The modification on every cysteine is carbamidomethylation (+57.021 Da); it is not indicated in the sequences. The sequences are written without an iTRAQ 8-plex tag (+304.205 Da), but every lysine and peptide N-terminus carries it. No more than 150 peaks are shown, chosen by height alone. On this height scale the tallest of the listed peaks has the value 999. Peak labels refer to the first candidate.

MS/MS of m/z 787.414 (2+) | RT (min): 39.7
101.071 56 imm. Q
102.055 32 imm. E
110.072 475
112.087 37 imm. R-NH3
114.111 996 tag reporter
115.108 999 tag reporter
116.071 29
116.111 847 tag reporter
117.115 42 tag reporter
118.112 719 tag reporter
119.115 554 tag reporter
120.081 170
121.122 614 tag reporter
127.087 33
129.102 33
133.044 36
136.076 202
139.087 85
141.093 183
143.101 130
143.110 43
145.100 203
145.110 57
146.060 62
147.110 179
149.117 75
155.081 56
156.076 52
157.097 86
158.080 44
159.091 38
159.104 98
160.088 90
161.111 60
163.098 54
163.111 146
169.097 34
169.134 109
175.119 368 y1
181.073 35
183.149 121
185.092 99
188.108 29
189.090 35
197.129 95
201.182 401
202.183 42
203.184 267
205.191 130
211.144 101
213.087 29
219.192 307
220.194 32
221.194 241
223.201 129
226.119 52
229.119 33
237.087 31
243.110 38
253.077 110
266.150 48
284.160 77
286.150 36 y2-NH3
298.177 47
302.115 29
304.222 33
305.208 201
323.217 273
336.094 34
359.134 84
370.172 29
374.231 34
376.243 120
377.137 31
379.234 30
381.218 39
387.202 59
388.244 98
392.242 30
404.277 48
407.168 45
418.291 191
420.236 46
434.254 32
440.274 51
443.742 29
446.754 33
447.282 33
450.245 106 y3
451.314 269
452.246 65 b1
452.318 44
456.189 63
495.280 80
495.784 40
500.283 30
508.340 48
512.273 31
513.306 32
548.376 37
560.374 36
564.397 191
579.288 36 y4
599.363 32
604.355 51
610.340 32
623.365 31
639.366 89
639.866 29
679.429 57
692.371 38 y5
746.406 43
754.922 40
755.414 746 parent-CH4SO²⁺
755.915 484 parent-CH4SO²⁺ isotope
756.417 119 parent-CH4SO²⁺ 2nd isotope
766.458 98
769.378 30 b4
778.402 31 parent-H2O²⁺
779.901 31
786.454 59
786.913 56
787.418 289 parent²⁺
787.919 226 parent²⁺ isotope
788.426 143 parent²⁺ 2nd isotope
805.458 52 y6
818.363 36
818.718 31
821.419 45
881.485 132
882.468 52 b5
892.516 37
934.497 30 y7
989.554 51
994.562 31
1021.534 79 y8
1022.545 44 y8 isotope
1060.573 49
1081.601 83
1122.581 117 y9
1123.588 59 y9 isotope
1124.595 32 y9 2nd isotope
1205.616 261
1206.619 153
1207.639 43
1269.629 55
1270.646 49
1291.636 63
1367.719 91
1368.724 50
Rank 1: M(+15.99)TSELLEFQR (good)
Calculated monoisotopic mass: 1572.8124 Da
Explained intensity: 45%
Cleavages seen: 8 of 9
Protein: C-type lectin domain-containing protein (C7M84_006993, A0A3R7P3L1)
Position in protein: 77-86
Species: Penaeus vannamei
Residues the ladder does not order: F8-Q9

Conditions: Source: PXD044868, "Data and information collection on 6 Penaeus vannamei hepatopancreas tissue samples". The sample was sourced from Penaeus vannamei. Experimental condition: material: hepatopancreas; treatment: white spot syndrome virus infection; time: 12 h post infection. The protein sample was treated with trypsin for digestion. The mass spectrometer used for acquisition was Q Exactive HF.